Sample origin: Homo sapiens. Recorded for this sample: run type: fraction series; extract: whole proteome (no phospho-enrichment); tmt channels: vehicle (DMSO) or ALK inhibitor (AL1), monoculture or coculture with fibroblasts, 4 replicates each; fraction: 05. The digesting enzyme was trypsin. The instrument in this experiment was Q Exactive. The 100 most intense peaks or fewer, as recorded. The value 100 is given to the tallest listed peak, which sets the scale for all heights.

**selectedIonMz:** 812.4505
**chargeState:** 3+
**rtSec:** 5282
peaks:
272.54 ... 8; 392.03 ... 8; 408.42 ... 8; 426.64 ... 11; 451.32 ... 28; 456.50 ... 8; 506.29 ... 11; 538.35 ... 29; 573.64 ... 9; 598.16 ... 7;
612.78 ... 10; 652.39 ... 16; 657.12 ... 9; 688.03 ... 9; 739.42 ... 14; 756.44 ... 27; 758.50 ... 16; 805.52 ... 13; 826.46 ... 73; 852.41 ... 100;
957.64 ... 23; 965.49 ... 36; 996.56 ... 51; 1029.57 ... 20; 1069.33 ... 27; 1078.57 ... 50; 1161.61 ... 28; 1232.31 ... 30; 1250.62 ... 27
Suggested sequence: [TMTpro]-EAMTDIITLFGLSSNSK[TMTpro]
Conf.: high
Mass error: +0.9 ppm; Share of listed intensity explained: 60%; Bonds covered: 9 of 16; Residues whose order the peaks leave open: E1-D5, T8-F10, G11-L12
Fragment assignments: y_1 at 451.32, y_2 at 538.35, y_3 at 652.39, y_4 at 739.42, y_5 at 826.46, b_5 at 852.41, b_6 at 965.49, y_7 at 996.56, b_7 at 1078.57, b_8-H2O at 1161.61